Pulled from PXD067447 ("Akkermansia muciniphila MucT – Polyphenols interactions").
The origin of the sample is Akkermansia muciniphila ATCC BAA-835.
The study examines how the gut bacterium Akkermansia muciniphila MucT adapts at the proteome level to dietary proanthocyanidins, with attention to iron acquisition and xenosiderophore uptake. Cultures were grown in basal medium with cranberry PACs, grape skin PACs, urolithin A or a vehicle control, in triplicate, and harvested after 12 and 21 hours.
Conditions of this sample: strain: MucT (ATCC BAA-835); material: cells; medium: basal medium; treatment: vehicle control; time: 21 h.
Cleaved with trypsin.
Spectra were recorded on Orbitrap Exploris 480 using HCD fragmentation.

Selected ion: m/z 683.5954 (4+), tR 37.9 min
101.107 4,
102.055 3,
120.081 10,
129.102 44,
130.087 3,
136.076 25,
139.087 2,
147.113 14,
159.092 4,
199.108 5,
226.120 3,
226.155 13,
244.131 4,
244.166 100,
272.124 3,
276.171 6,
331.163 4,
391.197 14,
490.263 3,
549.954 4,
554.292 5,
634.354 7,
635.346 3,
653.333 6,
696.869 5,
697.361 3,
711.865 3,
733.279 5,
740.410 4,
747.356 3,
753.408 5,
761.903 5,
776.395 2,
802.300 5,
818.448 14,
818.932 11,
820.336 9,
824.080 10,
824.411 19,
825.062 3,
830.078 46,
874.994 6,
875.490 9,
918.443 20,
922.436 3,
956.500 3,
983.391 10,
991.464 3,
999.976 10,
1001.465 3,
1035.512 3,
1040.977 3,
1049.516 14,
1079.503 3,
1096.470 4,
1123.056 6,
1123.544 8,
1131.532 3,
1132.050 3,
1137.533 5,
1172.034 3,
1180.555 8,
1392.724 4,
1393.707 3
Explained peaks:
101.11 → a1+
102.06 → immonium E
120.08 → immonium F
129.10 → y1-H2O+
130.09 → y1-NH3+
136.08 → immonium Y
147.11 → y1+
199.11 → b2-NH3+
226.16 → y2-H2O+
244.13 → KD internal
244.17 → y2+
276.17 → FK internal
331.16 → b3+
391.20 → FKD internal
490.26 → VFKD internal
634.35 → y5+
747.36 → b13++
761.90 → y12++
818.45 → y13++
820.34 → b8+
830.08 → b21+++
874.99 → y14++
875.49 → y14++ iso1
918.44 → b16++
983.39 → b9+
991.46 → b17-NH3++
999.98 → b17++
1040.98 → b18-NH3++
1049.52 → b18++
1096.47 → b10+
1123.06 → b19++
Match: KSDGTEDSYILQRINDYVFKDPK
Estimated confidence: 0.99
Modified residues: none; Elemental formula: C121H187N31O41; Monoisotopic mass: 2730.3501 Da; Error: +0.9 ppm; Explained intensity: 73%; Cleavages seen: 12 of 22; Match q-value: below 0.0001; Organism: Akkermansia muciniphila; Measured neutral mass: 2730.352 Da